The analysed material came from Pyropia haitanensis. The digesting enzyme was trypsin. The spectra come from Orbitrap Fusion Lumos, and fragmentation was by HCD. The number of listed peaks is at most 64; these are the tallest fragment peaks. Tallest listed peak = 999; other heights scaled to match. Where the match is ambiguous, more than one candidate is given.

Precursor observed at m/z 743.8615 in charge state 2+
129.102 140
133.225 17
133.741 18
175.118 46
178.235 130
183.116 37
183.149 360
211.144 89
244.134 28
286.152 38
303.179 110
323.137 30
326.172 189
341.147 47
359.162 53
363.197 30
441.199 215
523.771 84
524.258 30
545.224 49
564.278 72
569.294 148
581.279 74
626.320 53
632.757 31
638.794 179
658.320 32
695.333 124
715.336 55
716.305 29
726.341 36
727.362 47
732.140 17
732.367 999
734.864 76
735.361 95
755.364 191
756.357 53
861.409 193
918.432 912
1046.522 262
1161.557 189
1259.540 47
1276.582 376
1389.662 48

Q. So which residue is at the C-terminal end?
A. Arginine, written R.

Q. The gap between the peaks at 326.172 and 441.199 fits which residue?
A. A gap of 115.027 fits aspartate (D), residue mass 115.027.

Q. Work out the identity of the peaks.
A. 732.367 [y7]; 918.432 [y9]; 1276.582 [y12]; 183.149 [a2]; 1046.522 [y10]; 441.199 [b4]; 861.409 [y8]; 755.364 [b7]; 326.172 [b3]; 1161.557 [y11]; 638.794 [y12 2+]; 569.294 [b5]; 695.333 [y13 2+]; 735.361 [p-NH3 2+]; 211.144 [b2]; 523.771 [y10 2+]; 734.864 [p-H2O 2+]; 581.279 [y11 2+]; 564.278 [y5]; 715.336 [y7-NH3]; 626.320 [b6]; 1389.662 [y13]; 727.362 [a7]; 1259.540 [y12-NH3]; 175.118 [y1]; 363.197 [y3]

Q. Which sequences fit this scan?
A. PIDDKGEPASNSTR, probability 99%

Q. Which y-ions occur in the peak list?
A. y1, y3, y5, y7, y8, y9, y10, y11, y12 and y13.

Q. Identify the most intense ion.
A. m/z: 732.367 | Ion: y7 | Description: the last 7 residues (PASNSTR), charge 1+

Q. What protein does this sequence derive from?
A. ATP synthase subunit alpha, chloroplastic (atpA, M9PQN6), residues 115 to 128.